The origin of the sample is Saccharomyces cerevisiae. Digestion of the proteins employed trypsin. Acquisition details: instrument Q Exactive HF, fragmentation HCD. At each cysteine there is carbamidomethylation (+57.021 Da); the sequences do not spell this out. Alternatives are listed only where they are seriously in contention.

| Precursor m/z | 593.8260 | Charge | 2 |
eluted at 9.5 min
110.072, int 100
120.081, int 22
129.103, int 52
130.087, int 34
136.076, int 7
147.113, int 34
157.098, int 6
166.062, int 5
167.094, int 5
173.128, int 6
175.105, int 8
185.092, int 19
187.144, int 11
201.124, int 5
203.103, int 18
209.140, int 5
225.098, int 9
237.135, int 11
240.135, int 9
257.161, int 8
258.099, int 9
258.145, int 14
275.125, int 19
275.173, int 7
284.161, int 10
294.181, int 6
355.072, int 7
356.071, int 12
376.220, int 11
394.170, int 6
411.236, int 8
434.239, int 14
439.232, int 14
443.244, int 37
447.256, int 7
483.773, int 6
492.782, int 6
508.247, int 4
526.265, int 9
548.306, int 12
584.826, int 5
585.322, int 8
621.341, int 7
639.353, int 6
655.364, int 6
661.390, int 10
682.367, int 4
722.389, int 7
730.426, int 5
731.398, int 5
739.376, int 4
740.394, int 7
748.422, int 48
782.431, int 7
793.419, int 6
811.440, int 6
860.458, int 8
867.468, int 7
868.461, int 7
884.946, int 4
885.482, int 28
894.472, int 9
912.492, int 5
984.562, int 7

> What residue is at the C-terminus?
Lysine, symbol K.

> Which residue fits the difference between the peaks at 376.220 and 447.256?
Observed difference: 71.036. Matching residue: alanine (A). Residue mass: 71.037.

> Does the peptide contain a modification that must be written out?
No.

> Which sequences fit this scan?
#1 TTVHSLTATQK | almost certain

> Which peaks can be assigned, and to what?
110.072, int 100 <Imm-H>
120.081, int 22 <n/a>
129.103, int 52 <y1-H2O+>
130.087, int 34 <y1-NH3+>
136.076, int 7 <n/a>
147.113, int 34 <y1+>
157.098, int 6 <n/a>
166.062, int 5 <n/a>
167.094, int 5 <n/a>
173.128, int 6 <int TV-CO>
175.105, int 8 <a2+>
185.092, int 19 <b2-H2O+>
187.144, int 11 <n/a>
201.124, int 5 <int TV>
203.103, int 18 <b2+>
209.140, int 5 <int VH-CO>
225.098, int 9 <int HS>
237.135, int 11 <int VH>
240.135, int 9 <n/a>
257.161, int 8 <y2-H2O+>
258.099, int 9 <n/a>
258.145, int 14 <y2-NH3+>
275.125, int 19 <n/a>
275.173, int 7 <y2+>
284.161, int 10 <b3-H2O+>
294.181, int 6 <n/a>
355.072, int 7 <n/a>
356.071, int 12 <n/a>
376.220, int 11 <y3+>
394.170, int 6 <n/a>
411.236, int 8 <a4+>
434.239, int 14 <y8-H2O++>
439.232, int 14 <b4+>
443.244, int 37 <y8++>
447.256, int 7 <y4+>
483.773, int 6 <y9-H2O++>
492.782, int 6 <y9++>
508.247, int 4 <b5-H2O+>
526.265, int 9 <b5+>
548.306, int 12 <y5+>
584.826, int 5 <precursor-H2O++>
585.322, int 8 <precursor-H2O++ isotope>
621.341, int 7 <b6-H2O+>
639.353, int 6 <b6+>
655.364, int 6 <n/a>
661.390, int 10 <y6+>
682.367, int 4 <n/a>
722.389, int 7 <b7-H2O+>
730.426, int 5 <n/a>
731.398, int 5 <y7-NH3+>
739.376, int 4 <n/a>
740.394, int 7 <b7+>
748.422, int 48 <y7+>
782.431, int 7 <n/a>
793.419, int 6 <b8-H2O+>
811.440, int 6 <b8+>
860.458, int 8 <n/a>
867.468, int 7 <y8-H2O+>
868.461, int 7 <y8-NH3+>
884.946, int 4 <n/a>
885.482, int 28 <y8+>
894.472, int 9 <b9-H2O+>
912.492, int 5 <b9+>
984.562, int 7 <y9+>